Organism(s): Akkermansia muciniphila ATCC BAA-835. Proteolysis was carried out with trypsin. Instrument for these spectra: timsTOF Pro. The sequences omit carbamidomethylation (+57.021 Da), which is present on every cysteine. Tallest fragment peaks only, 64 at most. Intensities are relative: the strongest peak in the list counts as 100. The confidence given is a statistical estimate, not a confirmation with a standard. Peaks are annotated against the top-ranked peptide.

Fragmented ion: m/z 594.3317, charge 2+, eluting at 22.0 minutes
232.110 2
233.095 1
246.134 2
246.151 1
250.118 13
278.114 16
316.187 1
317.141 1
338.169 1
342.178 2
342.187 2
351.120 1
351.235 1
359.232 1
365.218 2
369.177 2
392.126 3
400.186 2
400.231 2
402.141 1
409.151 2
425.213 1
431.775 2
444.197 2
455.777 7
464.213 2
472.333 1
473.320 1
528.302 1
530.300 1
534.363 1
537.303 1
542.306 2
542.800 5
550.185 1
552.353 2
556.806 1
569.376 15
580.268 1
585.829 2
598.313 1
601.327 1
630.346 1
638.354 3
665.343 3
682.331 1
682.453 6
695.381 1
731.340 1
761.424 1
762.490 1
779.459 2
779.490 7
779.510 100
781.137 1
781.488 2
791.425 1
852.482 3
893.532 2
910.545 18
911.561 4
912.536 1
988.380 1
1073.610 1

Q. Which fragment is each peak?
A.
m/z 246.151: y2 +AR
m/z 359.232: y3 +I
m/z 569.376: y5 +PL
m/z 682.453: y6 +L
m/z 779.510: y7 +P
m/z 910.545: y8 +M
m/z 455.777: y8++
m/z 1073.610: y9 +Y
m/z 537.303: y9++
m/z 278.114: b2 +NY
m/z 409.151: b3 +M
m/z 552.353: y5-NH3
m/z 762.490: y7-NH3
m/z 893.532: y8-NH3
m/z 392.126: b3-NH3
m/z 250.118: a2
m/z 585.829: prec-NH3++
m/z 534.363: internal-PLPLI

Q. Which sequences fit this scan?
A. NYMPLPLIAR
Posterior probability: 0.99
Other possibilities: none close

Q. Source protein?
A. beta-N-acetylhexosaminidase (Amuc_1815, B2UN22), residues 191 to 200.